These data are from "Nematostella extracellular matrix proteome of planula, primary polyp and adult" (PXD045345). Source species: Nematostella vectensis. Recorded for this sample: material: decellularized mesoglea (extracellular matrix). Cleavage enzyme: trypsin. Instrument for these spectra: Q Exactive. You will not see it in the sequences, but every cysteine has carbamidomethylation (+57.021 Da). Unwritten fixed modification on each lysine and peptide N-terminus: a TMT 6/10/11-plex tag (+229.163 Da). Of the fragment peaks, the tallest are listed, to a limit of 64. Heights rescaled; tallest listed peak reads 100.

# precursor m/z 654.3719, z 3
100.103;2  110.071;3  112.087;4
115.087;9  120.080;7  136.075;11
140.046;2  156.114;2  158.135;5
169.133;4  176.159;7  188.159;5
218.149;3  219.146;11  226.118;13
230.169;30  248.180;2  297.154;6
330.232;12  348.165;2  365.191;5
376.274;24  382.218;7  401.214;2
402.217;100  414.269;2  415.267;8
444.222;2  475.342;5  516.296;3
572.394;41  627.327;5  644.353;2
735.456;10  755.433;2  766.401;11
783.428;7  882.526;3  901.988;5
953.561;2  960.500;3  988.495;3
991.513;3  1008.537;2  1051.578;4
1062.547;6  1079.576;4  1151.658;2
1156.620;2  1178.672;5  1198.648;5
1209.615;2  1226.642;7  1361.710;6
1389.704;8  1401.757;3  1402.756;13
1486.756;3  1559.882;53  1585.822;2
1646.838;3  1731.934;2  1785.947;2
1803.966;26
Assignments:
ion	m/z
imm(R-NH3)	112.087
imm(F)	120.080
imm(Y)	136.075
int(PQ)	226.118
whole tag	230.169
int(PQA)	297.154
y1+	376.274
int(PQR)	382.218
b2+	402.217
int(PQAF)	444.222
y2+	475.342
y3+	572.394
b4+	627.327
y4+	735.456
a5+	755.433
b5-NH3+	766.401
b5+	783.428
y5+	882.526
y6+	953.561
b7-NH3+	991.513
b7+	1008.537
a8+	1051.578
b8-NH3+	1062.547
b8+	1079.576
y8+	1178.672
a9+	1198.648
b9-NH3+	1209.615
b9+	1226.642
a10+	1361.710
b10+	1389.704
b11+	1486.756
y11+	1559.882
b12+	1585.822
Peptide call: GDPQRPQAFYPVK
Assignment confidence: very strong
PTMs: only the fixed ones; Calculated monoisotopic mass: 1960.0936 Da; Share of listed intensity explained: 72%; Cleavages seen: 9 of 12; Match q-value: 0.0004; Protein: peptidylglycine monooxygenase (NEMVEDRAFT_v1g230646, A7SPI1); Organism: Nematostella vectensis; Neutral mass: 1960.094 Da; Order not fixed by the main ion series: G1-D2, P3-Q4, P6-Q7